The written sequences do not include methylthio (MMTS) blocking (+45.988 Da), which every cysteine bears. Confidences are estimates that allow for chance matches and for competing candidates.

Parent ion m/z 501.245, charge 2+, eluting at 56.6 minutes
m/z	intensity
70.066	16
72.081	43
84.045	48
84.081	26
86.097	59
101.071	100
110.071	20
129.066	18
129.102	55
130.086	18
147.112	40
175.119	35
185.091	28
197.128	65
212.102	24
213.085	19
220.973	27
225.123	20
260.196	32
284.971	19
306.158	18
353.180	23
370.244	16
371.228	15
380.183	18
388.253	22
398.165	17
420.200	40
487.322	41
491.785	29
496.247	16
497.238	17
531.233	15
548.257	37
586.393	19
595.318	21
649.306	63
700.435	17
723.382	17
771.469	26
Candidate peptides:
* [Gln->pyro-Glu]-QIQTQNMR - 99%
Modifications: cyclisation to pyroglutamate on the N-terminus | Calculated mass: 1000.4760 Da | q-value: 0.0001 | Species: Saccharomyces cerevisiae | Observed mass: 1000.475 Da
Peaks accounted for:
a1: 84.045
L/I immonium: 86.097
Q immonium: 101.071
y1: 175.119
a2: 197.128
b2: 225.123
y2: 306.158
b3: 353.180
y6-18(2+): 380.183
y3: 420.200
y4-17: 531.233
y4: 548.257
y5: 649.306
Probable co-eluting peptide: QTANVVQLK (2+, m/z 500.79): y1 147.112, y2 260.196, y3 388.253, y4 487.322, y5 586.393, y6 700.435, y7 771.469

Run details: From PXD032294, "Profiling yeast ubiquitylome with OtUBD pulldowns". The biological source of the sample is Saccharomyces cerevisiae. Recorded for this sample: material: whole cell lysate, affinity pulldown eluate; medium: YPD; time: mid-exponential phase. The digestion used trypsin. MS/MS acquired on Q Exactive.